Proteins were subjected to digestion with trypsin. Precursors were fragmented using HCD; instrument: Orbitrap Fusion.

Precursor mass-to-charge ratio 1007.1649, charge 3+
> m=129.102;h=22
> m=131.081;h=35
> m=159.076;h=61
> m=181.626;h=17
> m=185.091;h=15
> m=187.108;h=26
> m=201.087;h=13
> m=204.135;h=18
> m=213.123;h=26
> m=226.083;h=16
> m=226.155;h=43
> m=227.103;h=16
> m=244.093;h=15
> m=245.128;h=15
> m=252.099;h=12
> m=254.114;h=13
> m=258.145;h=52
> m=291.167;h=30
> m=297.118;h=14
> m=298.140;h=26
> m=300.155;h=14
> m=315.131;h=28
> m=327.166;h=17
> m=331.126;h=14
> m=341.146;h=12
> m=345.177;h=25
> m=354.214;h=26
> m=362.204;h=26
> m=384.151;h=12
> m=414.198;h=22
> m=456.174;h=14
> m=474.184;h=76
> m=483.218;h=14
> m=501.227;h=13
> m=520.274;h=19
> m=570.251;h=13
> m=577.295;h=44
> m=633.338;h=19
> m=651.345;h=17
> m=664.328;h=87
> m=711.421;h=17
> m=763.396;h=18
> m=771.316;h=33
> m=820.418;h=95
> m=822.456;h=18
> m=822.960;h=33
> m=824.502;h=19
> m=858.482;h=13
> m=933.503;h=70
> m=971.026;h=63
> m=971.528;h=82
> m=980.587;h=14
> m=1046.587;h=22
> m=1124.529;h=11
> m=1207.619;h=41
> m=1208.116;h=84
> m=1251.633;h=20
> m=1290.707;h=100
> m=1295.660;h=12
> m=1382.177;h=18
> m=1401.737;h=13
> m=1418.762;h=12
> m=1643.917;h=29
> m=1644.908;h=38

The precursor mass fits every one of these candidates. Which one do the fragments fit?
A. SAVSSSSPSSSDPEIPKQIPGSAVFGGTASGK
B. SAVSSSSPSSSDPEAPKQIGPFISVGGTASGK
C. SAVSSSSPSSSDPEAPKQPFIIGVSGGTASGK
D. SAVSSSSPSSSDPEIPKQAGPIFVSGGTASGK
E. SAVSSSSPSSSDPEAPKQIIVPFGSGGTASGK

C.

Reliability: confident
Labelled peaks: y1-H2O (129.10), a2 (131.08), b2 (159.08), internal-SP (185.09), y2-NH3 (187.11), internal-EA (201.09), y2 (204.14), internal-PK (226.16), internal-PE (227.10), internal-PF (245.13), b3 (258.15), y3 (291.17), internal-PEA (298.14), b4-H2O (327.17), b4 (345.18), internal-PKQ (354.21), y4 (362.20), b5-H2O (414.20), internal-PSSSD (474.18), b6-H2O (501.23), y6 (520.27), y7 (577.30), internal-PEAPKQ (651.35), y8 (664.33), internal-PKQPFI (711.42), y9 (763.40), y10 (820.42), y17²⁺ (822.46), y17²⁺ isotope (822.96), y11 (933.50), y20²⁺ (971.03), y20²⁺ isotope (971.53), y12 (1046.59), y25²⁺ (1207.62), y25²⁺ isotope (1208.12), y14 (1290.71), y15-NH3 (1401.74), y15 (1418.76), y17 (1643.92), y17 isotope (1644.91)